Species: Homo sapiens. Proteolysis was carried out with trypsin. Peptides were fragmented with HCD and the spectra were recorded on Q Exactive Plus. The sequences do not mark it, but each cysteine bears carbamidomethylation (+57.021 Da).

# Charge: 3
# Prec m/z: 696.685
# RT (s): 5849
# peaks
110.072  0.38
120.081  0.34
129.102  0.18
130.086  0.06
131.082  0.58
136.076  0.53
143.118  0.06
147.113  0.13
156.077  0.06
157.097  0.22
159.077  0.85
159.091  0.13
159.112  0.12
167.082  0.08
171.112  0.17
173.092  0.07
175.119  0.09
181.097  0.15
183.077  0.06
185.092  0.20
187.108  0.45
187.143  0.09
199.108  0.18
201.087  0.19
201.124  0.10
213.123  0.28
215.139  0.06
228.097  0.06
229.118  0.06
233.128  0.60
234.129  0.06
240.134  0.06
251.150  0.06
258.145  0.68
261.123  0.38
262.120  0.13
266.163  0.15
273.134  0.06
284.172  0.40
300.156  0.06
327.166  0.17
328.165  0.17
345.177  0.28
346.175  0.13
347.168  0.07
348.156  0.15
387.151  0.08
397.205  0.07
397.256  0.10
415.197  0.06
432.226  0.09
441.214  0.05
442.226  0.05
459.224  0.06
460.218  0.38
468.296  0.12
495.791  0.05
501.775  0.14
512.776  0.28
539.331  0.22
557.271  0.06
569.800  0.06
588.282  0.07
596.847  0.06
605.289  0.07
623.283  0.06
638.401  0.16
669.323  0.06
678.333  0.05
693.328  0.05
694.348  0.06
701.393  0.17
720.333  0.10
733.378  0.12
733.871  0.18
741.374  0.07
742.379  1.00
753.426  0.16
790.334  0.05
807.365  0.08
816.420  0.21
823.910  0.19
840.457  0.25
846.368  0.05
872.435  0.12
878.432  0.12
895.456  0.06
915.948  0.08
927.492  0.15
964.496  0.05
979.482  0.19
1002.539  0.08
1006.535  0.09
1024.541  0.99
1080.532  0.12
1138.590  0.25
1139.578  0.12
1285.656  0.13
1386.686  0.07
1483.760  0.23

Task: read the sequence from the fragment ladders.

Charge 3+ and m/z 696.685 put the neutral mass of the precursor at 2087.033 Da.

Start at 19.018 (water plus a proton) and follow the y series from the C-terminus:
y1 147.113: +128.095 = K
y2 284.172: +137.059 = H
y3 397.256: +113.084 = L/I
y4 468.296: +71.040 = A
y5 539.331: +71.035 = A
y6 638.401: +99.070 = V
y7 753.426: +115.025 = D
y8 840.457: +87.031 = S
y9 927.492: +87.035 = S
y10 1024.541: +97.049 = P
y11 1138.590: +114.049 = N
y12 1285.656: +147.066 = F
y13 1386.686: +101.030 = T
Delta (MH+ - last y): 701.35 = a gap, left open

b ladder, read from the N-terminal end, beginning with a proton (1.007):
b2 159.077: +158.070 = a gap (could be A + S, or G + T, in either order)
b3 258.145: +99.068 = V
b4 345.177: +87.032 = S
b5 442.226: +97.049 = P
b6 605.289: +163.063 = Y

Between the cleavages of b 605.289 and y 1386.686, by the precursor mass: 97.07 = P

Result: [158.070 Da]VSPYPTFNPSSDVAALHK, incomplete where a mass is shown. L = Leu or Ile.

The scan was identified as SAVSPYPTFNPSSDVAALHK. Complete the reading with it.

SA weighs 158.069, for the gap of 158.070.
Its calculated mass is 2087.032 Da, and the precursor gives 2087.033.

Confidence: 99%
Marked peaks: {"H immonium": 110.072, "F immonium": 120.081, "y1-H2O": 129.102, "y1-NH3": 130.086, "a2": 131.082, "Y immonium": 136.076, "int(AV-CO)": 143.118, "y1": 147.113, "int(SP-CO)": 157.097, "b2": 159.077, "int(VS-CO)": 159.112, "int(SP-H2O)": 167.082, "int(AV)": 171.112, "int(PT-H2O)": 181.097, "int(SP)": 185.092, "int(VS)": 187.108, "int(PT)": 199.108, "int(PY-CO)": 233.128, "b3-H2O": 240.134, "int(LH)": 251.150, "b3": 258.145, "int(PY)": 261.123, "int(FN)": 262.120, "y2-H2O": 266.163, "y2": 284.172, "b4-H2O": 327.166, "int(PTF-H2O)": 328.165, "b4": 345.177, "int(PTF)": 346.175, "int(SPY)": 348.156, "int(PSSD)": 387.151, "y3": 397.256, "b5": 442.226, "int(PYPT)": 459.224, "int(PTFN)": 460.218, "y4": 468.296, "y10++": 512.776, "y5": 539.331, "int(PTFNP)": 557.271, "y11++": 569.800, "b6": 605.289, "y6": 638.401, "int(PYPTFN)": 720.333, "y14-H2O++": 733.378, "y14-NH3++": 733.871, "y14++": 742.379, "y7": 753.426, "y15++": 823.910, "y8": 840.457, "y16++": 872.435, "y17++": 915.948, "y9": 927.492, "y10-H2O": 1006.535, "y10": 1024.541, "y11": 1138.590, "y12": 1285.656, "y13": 1386.686, "y14": 1483.760}